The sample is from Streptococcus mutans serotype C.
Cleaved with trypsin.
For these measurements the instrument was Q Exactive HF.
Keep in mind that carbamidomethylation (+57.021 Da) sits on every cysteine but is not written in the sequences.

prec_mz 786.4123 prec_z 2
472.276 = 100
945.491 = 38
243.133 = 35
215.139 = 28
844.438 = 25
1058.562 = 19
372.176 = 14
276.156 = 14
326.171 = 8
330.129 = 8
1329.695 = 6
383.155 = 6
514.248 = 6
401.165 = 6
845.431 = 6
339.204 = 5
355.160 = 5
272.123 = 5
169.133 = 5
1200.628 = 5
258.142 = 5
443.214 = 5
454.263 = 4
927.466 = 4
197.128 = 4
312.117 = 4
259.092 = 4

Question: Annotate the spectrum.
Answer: 276.16 (y2 +EK) | 472.28 (y4 +PV) | 844.44 (y8) | 945.49 (y9 +T) | 1058.56 (y10 +L) | 1200.63 (y12 +AA) | 1329.70 (y13 +E) | 243.13 (b2 +IE) | 372.18 (b3 +E) | 443.21 (b4 +A) | 514.25 (b5 +A) | 258.14 (y2-H2O) | 454.26 (y4-H2O) | 927.47 (y9-H2O) | 215.14 (a2) | 169.13 (internal VP-CO) | 197.13 (internal VP) | 259.09 (internal EE) | 272.12 (internal EAA) | 312.12 (internal EEA-H2O) | 326.17 (internal PVE) | 330.13 (internal EEA) | 401.17 (internal EEAA)

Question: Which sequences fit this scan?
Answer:
- IEEAALTGESVPVEK [almost certain, 99%]

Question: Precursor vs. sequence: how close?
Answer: m/z (calc) = 786.4118; error = +0.7 ppm.

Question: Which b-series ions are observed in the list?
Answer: b2, b3, b4 and b5.

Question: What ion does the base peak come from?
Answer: m/z 472.276 corresponds to y4, i.e. the last 4 residues (PVEK), charge 1+.